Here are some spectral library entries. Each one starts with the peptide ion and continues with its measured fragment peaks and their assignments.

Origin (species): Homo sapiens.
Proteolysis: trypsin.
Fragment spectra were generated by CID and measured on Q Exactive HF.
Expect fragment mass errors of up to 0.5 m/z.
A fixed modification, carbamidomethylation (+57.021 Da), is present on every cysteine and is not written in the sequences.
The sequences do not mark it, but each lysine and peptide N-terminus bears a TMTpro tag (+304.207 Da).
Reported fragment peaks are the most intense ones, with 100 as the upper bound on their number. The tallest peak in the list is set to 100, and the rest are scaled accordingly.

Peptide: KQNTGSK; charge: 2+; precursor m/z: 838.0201
[305.24, 5%]
[451.29, 9%] <y1>
[502.51, 4%]
[523.99, 8%]
[538.19, 5%] <y2>
[577.14, 6%]
[595.29, 5%] <y3>
[596.29, 7%]
[678.61, 6%]
[679.44, 6%]
[682.25, 6%]
[685.90, 10%]
[689.62, 4%]
[690.40, 4%]
[696.38, 7%] <y4>
[703.58, 5%]
[707.44, 5%]
[709.65, 8%]
[714.51, 5%]
[715.67, 6%]
[722.26, 6%]
[723.50, 7%]
[727.60, 6%]
[730.09, 4%]
[731.06, 4%]
[737.35, 22%] <b1>
[743.04, 7%]
[747.70, 5%]
[748.35, 4%]
[749.32, 6%]
[750.24, 6%]
[752.24, 6%]
[754.09, 9%]
[756.22, 4%]
[764.86, 7%]
[768.06, 4%]
[772.56, 6%]
[774.36, 10%]
[776.97, 5%]
[784.17, 7%]
[785.47, 4%]
[792.66, 13%]
[796.78, 4%]
[800.62, 5%]
[802.22, 29%]
[810.22, 11%]
[814.06, 9%]
[815.74, 6%]
[820.03, 70%]
[820.96, 7%]
[822.83, 15%]
[824.86, 5%]
[828.73, 8%]
[829.45, 22%]
[865.58, 18%] <b2>
[920.45, 4%] <y6-H2O>
[921.45, 10%] <y6-NH3>
[930.72, 6%]
[938.46, 22%] <y6>
[939.41, 5%] <y6 13C>
[943.11, 8%]
[958.60, 4%]
[962.72, 4%]
[979.49, 10%] <b3>
[1049.09, 6%]
[1052.54, 7%] <a4>
[1080.62, 12%] <b4>
[1093.69, 4%]
[1096.92, 4%]
[1102.94, 4%]
[1115.69, 4%]
[1125.77, 5%]
[1128.59, 9%]
[1137.58, 11%] <b5>
[1224.75, 8%] <b6>
[1225.59, 8%]
[1242.66, 5%]
[1295.38, 5%]
[1370.80, 10%]
[1375.80, 4%]
[1407.33, 4%]
[1429.67, 6%]
[1442.84, 9%]
[1443.86, 5%]
[1445.80, 10%]
[1446.68, 7%]
[1500.89, 13%]
[1501.84, 7%]
[1502.89, 12%]
[1514.00, 11%]
[1514.86, 43%]
[1515.83, 21%]
[1516.78, 19%]
[1517.87, 100%]
[1518.84, 36%]
[1519.94, 29%]
[1520.91, 18%]
[1525.69, 4%]
[1542.84, 4%]
[1548.88, 5%]
Estimated confidence: 99%